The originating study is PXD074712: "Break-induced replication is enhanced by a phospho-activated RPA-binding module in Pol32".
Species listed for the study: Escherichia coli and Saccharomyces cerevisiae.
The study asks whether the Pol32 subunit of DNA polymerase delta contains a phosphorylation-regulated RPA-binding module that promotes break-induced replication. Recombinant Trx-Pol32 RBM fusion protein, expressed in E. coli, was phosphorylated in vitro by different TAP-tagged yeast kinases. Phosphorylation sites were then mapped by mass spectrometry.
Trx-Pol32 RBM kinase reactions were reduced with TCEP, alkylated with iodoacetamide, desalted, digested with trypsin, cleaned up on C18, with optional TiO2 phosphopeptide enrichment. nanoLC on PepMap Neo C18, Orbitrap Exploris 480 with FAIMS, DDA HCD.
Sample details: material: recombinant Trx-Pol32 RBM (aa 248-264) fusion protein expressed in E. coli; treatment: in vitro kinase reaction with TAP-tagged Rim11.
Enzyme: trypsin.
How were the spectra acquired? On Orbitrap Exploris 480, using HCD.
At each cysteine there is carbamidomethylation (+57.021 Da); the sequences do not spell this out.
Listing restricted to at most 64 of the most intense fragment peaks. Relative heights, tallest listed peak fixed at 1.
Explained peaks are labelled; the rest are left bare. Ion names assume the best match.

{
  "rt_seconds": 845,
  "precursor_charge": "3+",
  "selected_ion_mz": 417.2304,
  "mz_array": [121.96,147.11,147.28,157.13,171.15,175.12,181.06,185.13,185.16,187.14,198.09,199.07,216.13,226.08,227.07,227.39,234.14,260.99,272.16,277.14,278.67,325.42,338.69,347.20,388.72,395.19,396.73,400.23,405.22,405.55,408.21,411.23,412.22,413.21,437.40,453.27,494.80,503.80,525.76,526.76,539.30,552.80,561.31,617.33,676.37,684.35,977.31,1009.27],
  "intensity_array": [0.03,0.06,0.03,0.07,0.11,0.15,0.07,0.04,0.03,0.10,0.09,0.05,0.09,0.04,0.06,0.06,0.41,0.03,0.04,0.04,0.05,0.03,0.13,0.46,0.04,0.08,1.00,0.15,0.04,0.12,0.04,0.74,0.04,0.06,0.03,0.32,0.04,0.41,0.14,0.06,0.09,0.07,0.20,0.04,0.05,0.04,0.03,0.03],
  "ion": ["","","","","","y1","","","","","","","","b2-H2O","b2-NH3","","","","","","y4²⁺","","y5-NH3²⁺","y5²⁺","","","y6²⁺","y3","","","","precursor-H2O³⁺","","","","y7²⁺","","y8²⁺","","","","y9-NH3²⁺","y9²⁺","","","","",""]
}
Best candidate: QDTIVHRPQR
Estimated confidence: 0.99
Formula: C52H88N20O16
Calculated mass: 1248.6687 Da
Explained intensity: 62%
Bonds covered: 8 of 9
From protein: Ribosome rescue factor SmrB (smrB, Q8X5C4)
Position in protein: 27-36
Organism: Escherichia coli
Observed mass: 1248.669 Da